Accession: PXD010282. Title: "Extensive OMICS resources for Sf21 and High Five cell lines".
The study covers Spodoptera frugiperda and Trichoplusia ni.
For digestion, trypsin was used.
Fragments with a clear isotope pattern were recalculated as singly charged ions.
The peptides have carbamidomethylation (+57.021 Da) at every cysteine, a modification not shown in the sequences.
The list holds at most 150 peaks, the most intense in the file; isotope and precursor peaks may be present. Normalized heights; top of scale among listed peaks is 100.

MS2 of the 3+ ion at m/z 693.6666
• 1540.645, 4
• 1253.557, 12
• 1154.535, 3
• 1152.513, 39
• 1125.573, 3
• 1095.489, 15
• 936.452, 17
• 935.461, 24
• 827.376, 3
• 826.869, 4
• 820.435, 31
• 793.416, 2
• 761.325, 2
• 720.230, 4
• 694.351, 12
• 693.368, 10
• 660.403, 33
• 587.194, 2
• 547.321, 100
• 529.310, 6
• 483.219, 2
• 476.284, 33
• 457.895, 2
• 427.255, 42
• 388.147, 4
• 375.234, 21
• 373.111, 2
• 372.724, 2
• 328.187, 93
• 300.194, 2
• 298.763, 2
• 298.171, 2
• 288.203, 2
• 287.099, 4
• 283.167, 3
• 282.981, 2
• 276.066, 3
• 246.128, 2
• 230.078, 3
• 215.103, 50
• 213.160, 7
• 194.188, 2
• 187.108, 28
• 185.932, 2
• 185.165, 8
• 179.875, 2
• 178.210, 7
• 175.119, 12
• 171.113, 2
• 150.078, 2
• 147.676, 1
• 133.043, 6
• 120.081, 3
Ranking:
  DVLVIGGGDTGCDCIATSLR (0.99)
Matched intensity: 86%
Bonds covered: 14 of 19
Labelled peaks:
ion	m/z
imm. C(cam)	133.043
int IG	171.113
y1	175.119
int VL-CO	185.165
a2	187.108
int VL	213.160
b2	215.103
int GGD	230.078
int CD	276.066
int GGGD	287.099
y2	288.203
a3	300.194
b3	328.187
y3	375.234
b4	427.255
y4	476.284
y5-H2O	529.310
y5	547.321
y6	660.403
y15-H2O++	761.325
y7	820.435
y16++	826.869
y16++ M+1	827.376
y8	935.461
y9	1095.489
y10	1152.513
y11	1253.557